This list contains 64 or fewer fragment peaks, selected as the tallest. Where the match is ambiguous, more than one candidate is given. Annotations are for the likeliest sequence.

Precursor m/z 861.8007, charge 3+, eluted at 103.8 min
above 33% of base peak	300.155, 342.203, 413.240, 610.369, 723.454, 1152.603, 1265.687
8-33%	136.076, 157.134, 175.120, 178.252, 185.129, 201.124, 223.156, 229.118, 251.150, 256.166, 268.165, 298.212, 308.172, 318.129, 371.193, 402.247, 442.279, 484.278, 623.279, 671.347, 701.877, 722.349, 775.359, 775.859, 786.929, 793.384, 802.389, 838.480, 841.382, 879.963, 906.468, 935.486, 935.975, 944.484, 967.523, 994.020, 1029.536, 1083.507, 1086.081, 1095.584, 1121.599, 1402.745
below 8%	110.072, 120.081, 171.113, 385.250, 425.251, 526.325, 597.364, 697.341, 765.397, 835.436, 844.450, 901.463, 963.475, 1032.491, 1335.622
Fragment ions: 175.120: y1 +R, 442.279: y4 +PVA, 610.369: y6 +PA, 723.454: y7 +L, 838.480: y8 +D, 967.523: y9 +E, 1095.584: y10 +Q, 1152.603: y11 +G, 1265.687: y12 +I, 1402.745: y13 +H, 701.877: y13^2+, 786.929: y15^2+ +GL, 844.450: y16^2+ +D, 879.963: y17^2+ +A, 944.484: y18^2+ +E, 994.020: y19^2+ +V, 1029.536: y20^2+ +A, 1086.081: y21^2+ +L, 1121.599: y22^2+ +A, 229.118: b2 +LD, 342.203: b3 +I, 413.240: b4 +A, 526.325: b5 +L, 597.364: b6 +A, 425.251: y4-NH3, 835.436: y16-H2O^2+, 935.486: y18-H2O^2+, 935.975: y18-NH3^2+, 201.124: a2, 157.134: int(IA-CO), 171.113: int(AV), 185.129: int(IA), 223.156: int(LH-CO), 251.150: int(LH), 256.166: int(ALA), 268.165: int(APV), 298.212: int(IAL), 300.155: int(DIA), 308.172: int(GLH), 371.193: int(AVEA), 110.072: immonium H
Call: LDIALAVEADGLHIGQEDLPAPVAR
Assignment confidence: 99%
Modifications: none; Elemental formula: C114H187N31O37; Theoretical neutral mass: 2582.3704 Da; Precursor mass error: +3.8 ppm; Explained intensity: 77%

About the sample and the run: The sample is from Moorella thermoacetica ATCC 39073. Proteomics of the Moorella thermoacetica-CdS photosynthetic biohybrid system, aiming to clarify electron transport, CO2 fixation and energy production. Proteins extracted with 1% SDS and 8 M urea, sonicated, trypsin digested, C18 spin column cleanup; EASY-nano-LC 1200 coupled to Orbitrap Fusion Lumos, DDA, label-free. The sample: strain: ATCC 39073. Digested with trypsin. The measurements used Orbitrap Fusion Lumos as the mass spectrometer and HCD for fragmentation.